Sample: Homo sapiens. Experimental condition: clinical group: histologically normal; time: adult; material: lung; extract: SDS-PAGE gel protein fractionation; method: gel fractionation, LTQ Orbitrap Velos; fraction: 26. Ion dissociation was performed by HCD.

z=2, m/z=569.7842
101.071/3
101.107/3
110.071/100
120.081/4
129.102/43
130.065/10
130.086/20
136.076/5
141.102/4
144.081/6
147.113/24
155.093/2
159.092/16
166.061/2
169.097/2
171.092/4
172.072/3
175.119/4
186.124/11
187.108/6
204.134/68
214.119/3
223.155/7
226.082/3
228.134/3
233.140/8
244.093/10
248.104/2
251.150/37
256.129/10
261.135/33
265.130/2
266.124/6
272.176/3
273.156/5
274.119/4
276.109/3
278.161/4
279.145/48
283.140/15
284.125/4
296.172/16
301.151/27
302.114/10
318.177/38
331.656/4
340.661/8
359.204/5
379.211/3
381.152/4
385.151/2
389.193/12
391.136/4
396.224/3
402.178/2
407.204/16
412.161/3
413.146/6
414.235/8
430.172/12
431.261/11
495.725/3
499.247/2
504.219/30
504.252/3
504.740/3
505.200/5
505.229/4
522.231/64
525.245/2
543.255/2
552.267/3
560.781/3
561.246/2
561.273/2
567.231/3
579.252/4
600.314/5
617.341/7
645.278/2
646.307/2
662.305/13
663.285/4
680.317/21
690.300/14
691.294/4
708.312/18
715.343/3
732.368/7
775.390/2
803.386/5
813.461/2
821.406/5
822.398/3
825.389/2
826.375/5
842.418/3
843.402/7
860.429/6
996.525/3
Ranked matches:
1) (+42.01)-VHQDWLNGK	99%
Molecular formula: C51H75N15O15; Intensity explained: 77%; Protein's organism: Homo sapiens; Neutral mass: 1137.554 Da; Order taken from the database: none
Explained peaks: {"101.071": "Imm-Q", "101.107": "Imm-K", "110.071": "Imm-H", "129.102": "y1-H2O", "130.086": "y1-NH3", "147.113": "y1", "159.092": "Imm-W", "172.072": "NG internal", "186.124": "y2-H2O", "187.108": "y2-NH3", "204.134": "y2", "228.134": "LN internal", "244.093": "QD internal", "251.150": "a2", "261.135": "b2-H2O", "266.124": "HQ internal", "274.119": "DW-CO internal", "279.145": "b2", "301.151": "y3-NH3", "302.114": "DW internal", "318.177": "y3", "379.211": "a3", "381.152": "HQD internal", "389.193": "b3-H2O", "407.204": "b3", "414.235": "y4-NH3", "430.172": "QDW internal", "431.261": "y4", "499.247": "y8++", "504.219": "b4-H2O", "505.200": "b4-NH3", "522.231": "b4", "543.255": "QDWL internal", "560.781": "precursor-H2O++", "561.273": "precursor-NH3++", "567.231": "HQDW internal", "600.314": "y5-NH3", "617.341": "y5", "680.317": "a5", "690.300": "b5-H2O", "708.312": "b5", "715.343": "y6-NH3", "732.368": "y6", "803.386": "b6-H2O", "842.418": "y7-H2O", "843.402": "y7-NH3", "860.429": "y7"}